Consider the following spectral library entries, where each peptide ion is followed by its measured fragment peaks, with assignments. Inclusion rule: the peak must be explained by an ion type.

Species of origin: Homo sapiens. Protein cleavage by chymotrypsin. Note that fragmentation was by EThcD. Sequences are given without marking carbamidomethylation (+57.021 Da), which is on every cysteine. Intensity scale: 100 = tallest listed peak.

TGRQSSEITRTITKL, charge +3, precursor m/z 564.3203
332.204 93 c3
458.309 8 z4
460.262 14 c4
546.287 48 c5-H
547.294 65 c5
559.357 24 z5
634.326 92 c6
674.370 16 c12++
715.458 82 z6
724.894 34 c13++
731.478 5 y6
758.932 100 z13++
766.940 28 y13++
771.921 9 b14-NH3++
787.442 8 z14++
788.942 34 c14++
876.453 11 c8
977.501 98 c9
1058.632 78 z9
1132.594 7 c10-H
1133.601 35 c10
1145.664 44 z10
1146.671 88 z10+H
1232.695 13 z11
1234.651 17 c11
1347.733 8 c12
1360.755 83 z12
1376.775 5 y12
1448.780 16 c13
1516.856 15 z13
1517.862 81 z13+H
1574.877 14 z14+H
1576.879 11 c14
1577.881 13 c14 iso1
Match confidence: 99%

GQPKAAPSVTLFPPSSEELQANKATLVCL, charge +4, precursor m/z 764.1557
292.132 70 y2
391.201 39 y3
428.262 26 c4
488.266 35 z4
499.299 42 c5
599.335 44 b12++
660.352 31 z6
748.418 38 c15++
788.448 25 z7
853.489 92 c9
856.453 47 c17++
902.489 35 z8
920.977 66 c18++
921.489 100 b27+++
928.974 67 y17++
954.537 70 c10
974.534 40 z9+H
977.520 44 c19++
980.513 30 c28+++
994.191 50 z28+++
1041.547 56 c20++
1067.621 51 c11
1077.065 53 c21++
1101.575 68 z10
1134.086 62 c22++
1198.135 57 c23++
1233.649 55 c24++
1284.176 70 c25++
1314.175 34 z25++
1340.719 31 c26++
1343.710 32 z12
1473.753 30 z13+H
1495.826 39 c15
1559.781 35 z14
1560.792 48 z14+H
Match confidence: 99%

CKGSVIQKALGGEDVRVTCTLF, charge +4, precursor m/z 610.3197
166.086 53 y1
306.159 22 c2
363.180 64 c3
450.213 62 c4
580.334 28 c11++
639.350 25 c18+++
662.362 18 c6
673.365 32 c13++
673.868 37 c13++ iso1
726.377 30 c20+++
730.880 27 c14++
758.396 54 b21+++
758.730 100 b21+++ iso1
780.414 29 c15++
790.424 23 c7
825.425 21 z15++
825.923 31 z15++ iso1
918.519 31 c8
979.517 23 z8
995.529 53 y8
1038.531 19 c19++
1039.043 79 z19++
1067.566 62 z20++
1094.539 45 z9
1280.601 26 z11
1353.649 18 y12
Match confidence: 99%

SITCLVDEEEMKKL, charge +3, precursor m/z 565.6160
479.228 27 c4
632.355 42 z5
691.380 26 c6
747.862 43 y12++
761.398 38 z6
790.886 100 c13++
796.396 17 z13++
806.407 55 c7
890.440 57 z7
935.450 38 c8
1005.470 19 z8
1064.491 51 c9
1217.617 33 z10
1324.576 19 c11
1452.669 44 c12
1479.710 21 z12+H
1580.762 16 c13
1581.766 30 c13 iso1
1582.782 32 c13 iso2
Match confidence: 99%